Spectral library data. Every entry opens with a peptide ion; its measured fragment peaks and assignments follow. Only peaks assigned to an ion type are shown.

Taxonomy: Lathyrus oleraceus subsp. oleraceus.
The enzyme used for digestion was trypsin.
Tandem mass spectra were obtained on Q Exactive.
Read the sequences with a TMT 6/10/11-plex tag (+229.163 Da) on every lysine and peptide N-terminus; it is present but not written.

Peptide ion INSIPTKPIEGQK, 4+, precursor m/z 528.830
BEGIN PEAKS
230.170 (999) = cleaved tag
544.329 (864) = b3
457.297 (478) = b2
516.334 (419) = a3
1455.894 (377) = y9
376.275 (289) = y1
343.254 (251) = b1
526.318 (210) = b3-H2O
561.355 (199) = y3
900.534 (195) = y6
690.398 (184) = y4
315.259 (151) = a1
183.149 (139) = IP-CO internal
556.366 (114) = PTK internal
487.307 (104) = y2-NH3
657.415 (69) = b4
1358.841 (65) = y8
504.333 (62) = y2
429.302 (58) = a2
538.355 (51) = PTK-H2O internal
803.482 (46) = y5
211.144 (44) = IP internal
1212.771 (43) = b7
171.113 (42) = PT-CO internal
340.186 (34) = PIE internal
459.312 (31) = TK internal
441.303 (29) = TK-H2O internal
672.384 (28) = y4-H2O
639.401 (24) = b4-H2O
568.402 (20) = KPI internal
455.318 (18) = KP internal
199.107 (18) = PT internal
END PEAKS
Estimated confidence: 99%

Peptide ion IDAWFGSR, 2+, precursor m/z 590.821
BEGIN PEAKS
723.357 (999) = y6
230.170 (977) = cleaved tag
458.281 (971) = b2
529.318 (777) = b3
1180.632 (630) = prec
715.398 (490) = b4
175.119 (469) = y1
120.081 (450) = immonium F
687.402 (302) = a4
158.092 (295) = y1-NH3
838.383 (236) = y7
315.259 (234) = a1
449.215 (198) = y4-NH3
343.254 (178) = b1
302.145 (152) = y3-NH3
501.324 (139) = a3
373.150 (129) = DAW internal
245.125 (122) = y2-NH3
466.241 (103) = y4
319.172 (99) = y3
112.087 (97) = immonium R-NH3
652.318 (87) = y5
862.468 (85) = b5
919.486 (83) = b6
821.357 (54) = y7-NH3
705.347 (47) = y6-H2O
262.151 (46) = y2
834.470 (43) = a5
635.295 (40) = y5-NH3
292.129 (36) = FGS internal
391.176 (26) = WFG internal
END PEAKS
Estimated confidence: 99%

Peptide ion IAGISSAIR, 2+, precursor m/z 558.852
BEGIN PEAKS
1116.692 (999) = prec
230.170 (908) = cleaved tag
175.119 (500) = y1
471.313 (240) = b3
774.448 (209) = y8
758.460 (164) = b6
315.259 (163) = a1
829.499 (144) = b7
740.448 (140) = b6-H2O
343.254 (138) = b1
584.397 (113) = b4
811.490 (109) = b7-H2O
158.092 (99) = y1-NH3
671.430 (94) = b5
271.177 (92) = y2-NH3
414.291 (78) = b2
643.435 (67) = a5
730.466 (67) = a6
556.402 (56) = a4
653.419 (51) = b5-H2O
112.087 (51) = immonium R-NH3
703.412 (46) = y7
533.302 (29) = y5
756.441 (28) = y8-H2O
359.239 (26) = y3
END PEAKS
Estimated confidence: 99%

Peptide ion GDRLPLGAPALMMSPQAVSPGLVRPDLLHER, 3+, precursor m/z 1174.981
BEGIN PEAKS
1290.774 (999) = b11
667.389 (902) = y5
1177.690 (884) = b10
175.119 (617) = y1
2856.536 (535) = b26
226.119 (383) = PQ internal
1262.779 (323) = a11
654.379 (321) = b4-NH3
1149.694 (306) = a10
558.320 (298) = b3
1864.995 (294) = b16
1639.889 (293) = b14
297.156 (292) = PQA internal
1552.858 (288) = b13
1611.896 (287) = a14
1106.652 (267) = b9
402.219 (261) = b2
992.571 (257) = b8-NH3
981.601 (221) = a8
1621.874 (185) = b14-H2O
110.072 (182) = immonium H
921.538 (172) = b7-NH3
1471.810 (163) = y13-NH3
879.465 (160) = y7
230.170 (148) = cleaved tag
505.304 (148) = b8++
282.182 (146) = PAL internal
304.162 (144) = y2
1401.798 (142) = y12
1384.774 (142) = y12-NH3
169.097 (138) = AP internal
268.165 (130) = PLG internal
1009.597 (126) = b8
942.523 (118) = y17++
541.293 (113) = b3-NH3
1524.865 (105) = a13
424.194 (99) = y3-NH3
441.220 (97) = y3
267.109 (87) = HE internal
112.087 (83) = immonium R-NH3
155.081 (82) = PG internal
158.092 (82) = y1-NH3
864.515 (72) = b6-NH3
1160.661 (71) = b10-NH3
313.151 (71) = SPQ internal
751.431 (65) = b5-NH3
1419.762 (63) = b26-H2O++
545.320 (63) = b9-NH3++
483.256 (60) = PQAVS internal
364.233 (59) = LLH internal
350.121 (57) = MMS internal
384.188 (54) = SPQA internal
794.451 (53) = y14++
251.151 (52) = LH internal
287.192 (52) = b1
413.222 (52) = PALM internal
631.294 (48) = PALMMS internal
END PEAKS
Estimated confidence: 99%